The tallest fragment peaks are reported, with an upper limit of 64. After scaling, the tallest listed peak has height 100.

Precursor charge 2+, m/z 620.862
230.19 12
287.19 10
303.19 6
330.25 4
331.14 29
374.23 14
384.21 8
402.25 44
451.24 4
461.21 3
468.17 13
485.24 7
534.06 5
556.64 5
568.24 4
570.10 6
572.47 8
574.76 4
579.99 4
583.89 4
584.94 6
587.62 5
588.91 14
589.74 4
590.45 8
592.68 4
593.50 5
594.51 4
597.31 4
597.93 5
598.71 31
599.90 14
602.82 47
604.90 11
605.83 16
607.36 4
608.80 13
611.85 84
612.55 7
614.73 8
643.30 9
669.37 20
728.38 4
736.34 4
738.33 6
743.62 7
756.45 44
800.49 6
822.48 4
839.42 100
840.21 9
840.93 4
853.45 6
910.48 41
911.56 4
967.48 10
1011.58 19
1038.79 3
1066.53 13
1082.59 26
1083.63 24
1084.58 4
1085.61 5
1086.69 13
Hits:
1. [+229.1629]-TAPVASPNVR (very high, 99%)
Modifications: a TMT 6/10/11-plex tag on the N-terminus
Elemental formula: C51[13C]4H94N15[15N]O16
Cleavages seen: 8 of 9
Peptide ends: one end was not made by the enzyme
Residues whose order the peaks leave open: P3-V4
Assignments: [(303.19, "a1"), (331.14, "b1"), (374.23, "a2"), (384.21, "b2-18"), (402.25, "b2"), (468.17, "y4-17"), (485.24, "y4"), (611.85, "parent-18^2+"), (643.30, "y6"), (669.37, "b5"), (728.38, "a6"), (738.33, "b6-18"), (756.45, "b6"), (822.48, "y8-17"), (839.42, "y8"), (853.45, "b7"), (910.48, "y9"), (911.56, "y9 M+1"), (967.48, "b8"), (1066.53, "b9")]

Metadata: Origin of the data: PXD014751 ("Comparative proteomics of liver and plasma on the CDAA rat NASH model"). The sample material stems from Rattus norvegicus. Conditions of this sample: strain: Han Wistar (RjHan:WI); time: 12 weeks on diet; diet: CDAA and CSAA animals mixed in one TMT plex. The protease used was trypsin. Fragmentation: CID; instrument: Orbitrap Fusion Lumos. Fragments were measured at unit resolution, so match them within 0.5 m/z.